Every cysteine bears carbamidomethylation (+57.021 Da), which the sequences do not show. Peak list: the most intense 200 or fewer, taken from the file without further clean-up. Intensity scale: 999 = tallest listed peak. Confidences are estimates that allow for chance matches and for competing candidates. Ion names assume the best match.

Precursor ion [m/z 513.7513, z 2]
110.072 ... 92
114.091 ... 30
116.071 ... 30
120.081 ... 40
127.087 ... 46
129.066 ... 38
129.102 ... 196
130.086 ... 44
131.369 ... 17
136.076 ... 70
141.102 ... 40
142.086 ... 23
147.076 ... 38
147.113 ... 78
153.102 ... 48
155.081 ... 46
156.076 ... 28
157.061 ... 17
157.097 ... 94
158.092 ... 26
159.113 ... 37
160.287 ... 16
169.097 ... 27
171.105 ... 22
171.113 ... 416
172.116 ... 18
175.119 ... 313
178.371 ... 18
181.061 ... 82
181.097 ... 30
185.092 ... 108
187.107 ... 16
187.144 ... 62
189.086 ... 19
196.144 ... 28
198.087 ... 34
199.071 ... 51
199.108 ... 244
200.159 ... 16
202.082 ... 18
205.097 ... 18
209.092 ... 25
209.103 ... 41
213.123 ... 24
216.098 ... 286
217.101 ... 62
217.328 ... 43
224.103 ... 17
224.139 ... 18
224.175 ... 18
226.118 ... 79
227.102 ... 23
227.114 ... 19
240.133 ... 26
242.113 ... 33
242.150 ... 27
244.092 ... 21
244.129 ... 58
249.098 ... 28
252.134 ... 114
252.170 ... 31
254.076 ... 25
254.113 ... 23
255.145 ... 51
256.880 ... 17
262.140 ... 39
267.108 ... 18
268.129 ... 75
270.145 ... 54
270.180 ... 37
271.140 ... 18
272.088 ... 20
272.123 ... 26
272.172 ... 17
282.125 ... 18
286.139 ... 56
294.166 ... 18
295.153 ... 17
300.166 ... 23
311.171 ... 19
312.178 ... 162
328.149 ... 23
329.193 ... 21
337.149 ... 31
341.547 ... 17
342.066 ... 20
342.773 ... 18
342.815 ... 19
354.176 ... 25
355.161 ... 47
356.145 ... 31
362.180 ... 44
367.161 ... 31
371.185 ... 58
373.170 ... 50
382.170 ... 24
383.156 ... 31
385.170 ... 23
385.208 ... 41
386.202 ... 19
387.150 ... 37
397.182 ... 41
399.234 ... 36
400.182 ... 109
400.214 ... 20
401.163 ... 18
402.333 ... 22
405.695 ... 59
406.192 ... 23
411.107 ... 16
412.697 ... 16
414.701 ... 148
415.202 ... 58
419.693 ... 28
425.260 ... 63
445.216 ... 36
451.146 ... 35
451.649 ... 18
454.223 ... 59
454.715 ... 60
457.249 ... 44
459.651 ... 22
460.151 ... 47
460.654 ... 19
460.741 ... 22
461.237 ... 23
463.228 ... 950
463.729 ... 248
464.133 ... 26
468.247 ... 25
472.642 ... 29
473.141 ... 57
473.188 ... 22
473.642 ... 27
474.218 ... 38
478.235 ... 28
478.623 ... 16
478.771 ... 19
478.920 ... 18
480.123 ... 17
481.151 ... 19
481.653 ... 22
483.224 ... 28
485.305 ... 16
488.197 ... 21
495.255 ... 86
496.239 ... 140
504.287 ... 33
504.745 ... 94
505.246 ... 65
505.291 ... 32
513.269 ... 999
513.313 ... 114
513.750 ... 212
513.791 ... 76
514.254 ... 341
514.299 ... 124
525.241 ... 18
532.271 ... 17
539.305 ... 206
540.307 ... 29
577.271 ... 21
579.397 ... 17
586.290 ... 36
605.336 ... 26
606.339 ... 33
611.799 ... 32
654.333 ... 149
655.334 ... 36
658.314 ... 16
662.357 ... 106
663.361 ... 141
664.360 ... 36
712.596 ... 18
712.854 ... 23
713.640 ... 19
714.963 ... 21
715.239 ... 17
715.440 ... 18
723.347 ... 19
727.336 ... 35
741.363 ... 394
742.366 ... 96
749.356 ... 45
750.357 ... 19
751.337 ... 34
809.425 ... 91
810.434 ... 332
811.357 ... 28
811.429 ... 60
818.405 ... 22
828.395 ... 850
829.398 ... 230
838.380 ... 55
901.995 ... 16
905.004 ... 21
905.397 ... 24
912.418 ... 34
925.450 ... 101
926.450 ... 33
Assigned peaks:
110.072 immonium H
157.097 internal PS-CO
158.092 y1-NH3+
171.113 a2+
172.116 a2+ isotope
175.119 y1+
181.097 b2-H2O+
185.092 internal PS
199.108 b2+
254.113 internal PSS-H2O
268.129 b3-H2O+
272.123 internal PSS
286.139 b3+
294.166 y2-H2O+
295.153 y2-NH3+
312.178 y2+
355.161 b4-H2O+
362.180 y6-H2O++
371.185 y6++
373.170 b4+
387.150 internal PSSD
405.695 y7-H2O++
414.701 y7++
415.202 y7++ isotope
425.260 y3+
454.223 y8-H2O++
454.715 y8-NH3++
463.228 y8++
463.729 y8++ isotope
488.197 b5+
504.745 prec-H2O++
505.246 prec-H2O++ isotope
513.750 prec++
539.305 y4+
540.307 y4+ isotope
654.333 y5+
655.334 y5+ isotope
723.347 y6-H2O+
741.363 y6+
742.366 y6+ isotope
828.395 y7+
829.398 y7+ isotope
925.450 y8+
926.450 y8+ isotope
Best hit: TPSSDNIHR (prob. 99%)
Modifications: none; Theoretical neutral mass: 1025.4890 Da; Mass error: -0.9 ppm; Bond coverage: 8 of 8; Protein: Ribonuclease H (A0A0F7SJW4); Protein's organism: Phaffia rhodozyma; Measured neutral mass: 1025.488 Da
Likely co-fragmented peptide: EHSHHYYEGQPR/3 at m/z 513.90, with b2+ 267.108, y2+ 272.172, y4+ 457.249, y5+ 586.290, y6+ 749.356, y7+ 912.418

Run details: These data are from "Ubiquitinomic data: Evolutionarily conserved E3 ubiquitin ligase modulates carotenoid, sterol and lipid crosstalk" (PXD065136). The sample derives from Phaffia rhodozyma. Experimental condition: strain: CBS 6938; genotype: wild type; material: cells; time: 12 h culture; extract: K-ε-GG ubiquitin remnant peptide enrichment. Cleavage enzyme: trypsin. Acquired on Q Exactive HF-X with HCD.